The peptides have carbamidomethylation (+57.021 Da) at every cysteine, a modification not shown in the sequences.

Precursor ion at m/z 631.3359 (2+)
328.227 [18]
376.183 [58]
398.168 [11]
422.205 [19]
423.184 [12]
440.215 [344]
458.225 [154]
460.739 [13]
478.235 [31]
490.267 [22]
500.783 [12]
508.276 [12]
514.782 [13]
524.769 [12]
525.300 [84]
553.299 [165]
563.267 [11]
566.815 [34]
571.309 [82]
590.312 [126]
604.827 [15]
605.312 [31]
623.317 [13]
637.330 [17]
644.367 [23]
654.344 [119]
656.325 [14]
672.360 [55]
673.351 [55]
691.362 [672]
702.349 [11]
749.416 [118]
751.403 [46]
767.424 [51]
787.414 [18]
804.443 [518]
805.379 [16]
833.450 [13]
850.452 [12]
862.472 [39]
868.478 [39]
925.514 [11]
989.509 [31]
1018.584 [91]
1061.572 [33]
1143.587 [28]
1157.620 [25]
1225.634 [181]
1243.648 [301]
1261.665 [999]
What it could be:
#1 ENK[hydroxyisobutyryl]ITITNDK (90%)
Modified residues: hydroxyisobutyrylation on K3 | Calculated monoisotopic mass: 1260.6561 Da | Mass error: +0.9 ppm | Matched intensity: 74% | Cleavages seen: 6 of 9 | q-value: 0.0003 | Observed mass: 1260.657 Da | Residues the ladder does not order: I6-T7, N8-K10
Fragment matches:
  376.183 y3 +NDK
  590.312 y5 +IT
  691.362 y6 +T
  804.443 y7 +I
  1018.584 y8 +K[hydroxyisobutyryl]
  566.815 y9²⁺ +N
  458.225 b3 +ENK[hydroxyisobutyryl]
  571.309 b4 +I
  672.360 b5 +T
  673.351 y6-H2O
  787.414 y7-NH3
  500.783 y8-H2O²⁺
  440.215 b3-H2O
  553.299 b4-H2O
  654.344 b5-H2O
  767.424 b6-H2O
  868.478 b7-H2O
  1261.665 parent

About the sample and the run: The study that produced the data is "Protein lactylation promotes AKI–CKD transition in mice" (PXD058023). Sample: Mus musculus. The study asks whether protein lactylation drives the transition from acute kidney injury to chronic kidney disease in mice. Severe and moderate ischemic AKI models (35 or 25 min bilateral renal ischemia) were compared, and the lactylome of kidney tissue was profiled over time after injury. Conditions of this sample: material: kidney. Protein digestion was performed with trypsin. Note that the instrument was timsTOF Pro. The peak lists were processed by MaxQuant, which moves fragments of known charge to their 1+ m/z.